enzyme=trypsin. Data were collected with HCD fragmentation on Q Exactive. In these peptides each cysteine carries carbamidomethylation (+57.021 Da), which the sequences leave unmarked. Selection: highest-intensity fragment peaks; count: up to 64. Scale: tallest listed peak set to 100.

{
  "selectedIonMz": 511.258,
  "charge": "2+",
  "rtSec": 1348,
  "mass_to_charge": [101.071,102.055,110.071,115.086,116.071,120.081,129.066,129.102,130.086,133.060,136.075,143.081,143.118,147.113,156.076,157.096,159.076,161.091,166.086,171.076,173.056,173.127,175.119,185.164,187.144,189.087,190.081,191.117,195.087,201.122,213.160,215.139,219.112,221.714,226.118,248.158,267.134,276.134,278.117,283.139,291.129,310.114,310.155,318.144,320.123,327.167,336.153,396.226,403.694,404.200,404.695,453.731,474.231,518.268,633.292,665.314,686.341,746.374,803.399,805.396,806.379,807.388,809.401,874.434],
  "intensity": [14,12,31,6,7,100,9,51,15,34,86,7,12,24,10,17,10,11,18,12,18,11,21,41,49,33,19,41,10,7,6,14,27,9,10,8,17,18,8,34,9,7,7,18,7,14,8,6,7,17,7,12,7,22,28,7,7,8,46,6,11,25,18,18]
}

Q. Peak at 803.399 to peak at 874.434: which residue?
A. Delta = 71.035; match: alanine (A) (residue mass 71.037).

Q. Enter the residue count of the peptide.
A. Number of residues: 9.

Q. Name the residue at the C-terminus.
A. Arginine, R.

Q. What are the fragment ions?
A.
175.12  y_1 +R
518.27  y_4 +TNQ
633.29  y_5 +D
746.37  y_6 +L
803.40  y_7 +G
874.43  y_8 +A
219.11  b_2 +FA
276.13  b_3 +G
191.12  a_2
101.07  immonium Q
120.08  immonium F

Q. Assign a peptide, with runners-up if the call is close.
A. FAGLDTNQR (confidence 99%)

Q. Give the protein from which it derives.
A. Pre-mRNA cleavage complex 2 protein Pcf11 (PCF11, O94913), residues 733 to 741.

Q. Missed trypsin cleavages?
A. No site was missed.

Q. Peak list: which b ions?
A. b2 and b3.

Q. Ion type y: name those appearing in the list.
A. y1, y4, y5, y6, y7 and y8.